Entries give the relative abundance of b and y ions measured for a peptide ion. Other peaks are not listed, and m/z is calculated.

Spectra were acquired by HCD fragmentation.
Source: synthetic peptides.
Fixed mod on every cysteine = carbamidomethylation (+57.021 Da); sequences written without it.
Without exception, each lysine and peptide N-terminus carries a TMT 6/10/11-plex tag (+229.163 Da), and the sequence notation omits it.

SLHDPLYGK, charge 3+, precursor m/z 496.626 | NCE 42
284.176:43 b3^2, 317.202:36 b1, 341.690:100 b4^2, 376.276:37 y1, 390.216:14 b5^2, 430.286:89 b2, 433.297:70 y2, 567.345:16 b3, 596.361:87 y3, 682.372:52 b4,
709.445:16 y4, 806.497:10 y5

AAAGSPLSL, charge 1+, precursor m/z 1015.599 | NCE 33
219.134:2 y2, 301.207:24 b1, 372.244:37 b2, 429.271:14 y4, 443.282:37 b3, 500.303:42 b4, 516.303:2 y5, 587.335:100 b5, 684.388:3 b6, 715.398:2 y8,
797.472:23 b7, 884.504:17 b8

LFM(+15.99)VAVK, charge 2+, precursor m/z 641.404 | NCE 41
343.254:100 b1, 376.276:82 y1, 475.344:46 y2, 490.323:54 b2, 546.381:66 y3, 637.358:14 b3, 645.450:34 y4, 736.427:6 b4, 792.485:3 y5, 807.464:7 b5,
906.532:4 b6, 939.553:2 y6

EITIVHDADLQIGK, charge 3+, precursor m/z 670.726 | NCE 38
359.213:8 b1, 376.276:14 y1, 433.297:77 y2, 461.782:17 b6^2, 472.297:9 b2, 519.295:54 b7^2, 546.381:52 y3, 554.814:16 b8^2, 573.345:35 b3, 612.327:100 b9^2,
613.341:16 y9^2, 668.869:9 b10^2, 674.440:25 y4, 686.429:53 b4, 732.898:8 b11^2, 785.497:57 b5, 787.524:16 y5, 902.551:9 y6, 922.556:2 b6, 973.588:6 y7,
1037.583:2 b7, 1088.615:6 y8, 1223.647:2 b9, 1225.674:2 y9

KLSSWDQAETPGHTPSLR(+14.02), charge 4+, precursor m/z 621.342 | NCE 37
189.135:24 y1, 243.655:2 y4^2, 294.218:2 b1^2, 302.219:2 y2, 350.760:2 b2^2, 362.709:11 y6^2, 389.251:2 y3, 391.219:5 y7^2, 394.276:5 b3^2, 437.792:13 b4^2,
439.746:21 y8^2, 486.303:66 y4, 490.270:8 y9^2, 530.831:13 b5^2, 587.351:37 y5, 587.428:2 b1, 588.345:100 b6^2, 632.672:4 b13^3, 652.374:73 b7^2, 666.355:5 b14^3,
687.893:56 b8^2, 724.410:9 y6, 752.414:50 b9^2, 781.432:24 y7, 802.938:21 b10^2, 878.484:28 y8, 879.975:8 b12^2, 979.532:4 y9, 1175.682:3 b6

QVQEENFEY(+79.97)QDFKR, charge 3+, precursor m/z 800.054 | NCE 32
120.081:14 imm(F), 175.119:34 y1, 266.692:6 y2^2, 340.226:100 y3^2, 358.229:46 b1, 397.740:12 y4^2, 457.297:31 b2, 461.769:9 y5^2, 583.284:30 y6^2, 585.356:19 b3,
647.805:7 y7^2, 679.445:6 y3, 714.398:36 b4, 721.339:17 y8^2, 778.361:28 y9^2, 842.882:12 y10^2, 843.441:30 b5, 907.403:7 y11^2, 957.484:20 b6, 1020.967:28 y13^2,
1104.552:10 b7, 1112.522:24 b13^2, 1165.560:6 y6, 1233.595:13 b8, 1719.710:7 b11

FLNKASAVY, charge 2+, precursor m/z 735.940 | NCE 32
182.081:1 y1, 281.150:2 y2, 377.239:13 b1, 481.315:11 b4^2, 490.323:8 b2, 516.834:16 b5^2, 560.350:33 b6^2, 595.869:89 b7^2, 604.366:5 b3, 645.403:100 b8^2,
867.514:5 y6, 981.557:11 y7, 1094.641:14 y8, 1119.693:2 b6, 1190.730:2 b7

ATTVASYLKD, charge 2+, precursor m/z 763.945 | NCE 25
301.207:31 b1, 402.255:17 b2, 491.303:18 y2, 503.303:19 b3, 602.371:32 b4, 604.387:13 y3, 673.408:21 b5, 697.426:100 b9^2, 760.440:11 b6, 767.450:12 y4,
854.482:20 y5, 923.504:8 b7, 925.519:30 y6, 1024.588:7 y7, 1036.588:7 b8, 1125.635:8 y8, 1226.683:10 y9

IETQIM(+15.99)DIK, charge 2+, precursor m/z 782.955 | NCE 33
343.254:37 b1, 376.276:42 y1, 472.297:37 b2, 489.360:100 y2, 573.345:16 b3, 604.387:16 y3, 701.403:32 b4, 814.487:21 b5, 864.506:5 y5, 1076.550:16 b7,
1093.612:5 y7

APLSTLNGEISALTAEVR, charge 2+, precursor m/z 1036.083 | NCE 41
175.119:47 y1, 274.187:52 y2, 301.207:100 b1, 398.260:17 b2, 403.230:5 y3, 474.267:7 y4, 511.344:16 b3, 575.315:10 y5, 598.376:21 b4, 688.399:7 y6,
699.424:20 b5, 759.436:8 y7, 812.508:8 b6, 846.468:15 y8, 926.551:6 b7, 959.552:17 y9, 983.572:5 b8, 1088.595:4 y10, 1112.615:11 b9, 1145.616:11 y11,
1225.699:3 b10, 1259.659:12 y12, 1372.743:7 y13, 1383.768:3 b12, 1473.791:3 y14, 1560.823:5 y15, 1770.960:4 y17

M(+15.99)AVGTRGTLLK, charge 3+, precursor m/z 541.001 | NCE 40
245.184:1 y2^2, 376.276:81 y1, 377.206:5 b1, 431.244:3 b6^2, 448.243:8 b2, 458.811:33 y6^2, 489.360:88 y2, 509.335:1 y7^2, 537.845:14 y8^2, 547.311:8 b3,
587.379:23 y9^2, 602.444:44 y3, 604.333:5 b4, 622.898:100 y10^2, 703.492:15 y4, 705.380:4 b5, 760.513:47 y5

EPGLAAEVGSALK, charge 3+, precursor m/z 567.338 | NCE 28
245.184:3 y2^2, 359.213:5 b1, 376.276:65 y1, 402.263:6 y6^2, 489.360:100 y2, 560.397:21 y3, 626.371:23 b4, 647.429:29 y4, 697.408:36 b5, 704.450:73 y5,
768.445:27 b6, 803.519:9 y6, 897.488:76 b7, 932.561:5 y7, 996.556:6 b8